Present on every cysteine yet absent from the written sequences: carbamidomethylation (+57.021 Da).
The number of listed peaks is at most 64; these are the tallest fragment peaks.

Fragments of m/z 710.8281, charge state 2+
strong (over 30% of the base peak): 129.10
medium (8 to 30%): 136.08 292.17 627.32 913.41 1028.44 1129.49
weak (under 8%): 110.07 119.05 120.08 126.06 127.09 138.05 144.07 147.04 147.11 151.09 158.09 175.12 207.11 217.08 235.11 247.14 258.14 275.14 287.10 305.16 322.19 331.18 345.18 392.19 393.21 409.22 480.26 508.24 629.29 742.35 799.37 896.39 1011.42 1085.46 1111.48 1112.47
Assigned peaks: y_1 175.12, y_2 322.19, y_3 409.22, y_4 480.26, y_5 627.32, y_6 742.35, y_7 799.37, y_8 913.41, y_9 1028.44, y_10 1129.49, y_11^2+ 629.29, b_2 292.17, b_3 393.21, b_4 508.24, y_1-NH3 158.09, y_2-NH3 305.16, y_3-NH3 392.19, y_8-NH3 896.39, y_9-NH3 1011.42, y_10-H2O 1111.48, y_10-NH3 1112.47, b_2-NH3 275.14, int(SF-CO) 207.11, int(TD) 217.08, int(SF) 235.11, int(DNG) 287.10, int(KTD) 345.18, imm(F) 120.08, imm(Y) 136.08
Rank 1: YKTDNGDFASFR - 99%
Modified residues: none | Molecular formula: C63H89N17O21 | Matched intensity: 58% | Bond coverage: 11 of 11 | Source protein: Histidine-rich glycoprotein (Hrg, Q9ESB3) | Species: Mus musculus

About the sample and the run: Biological source: Mus musculus. Recorded for this sample: strain: CD1; material: plasma; extract: heparin-bound fraction; health: normal pancreas. Digestion of the proteins employed trypsin. The experiment used Q Exactive as its mass spectrometer.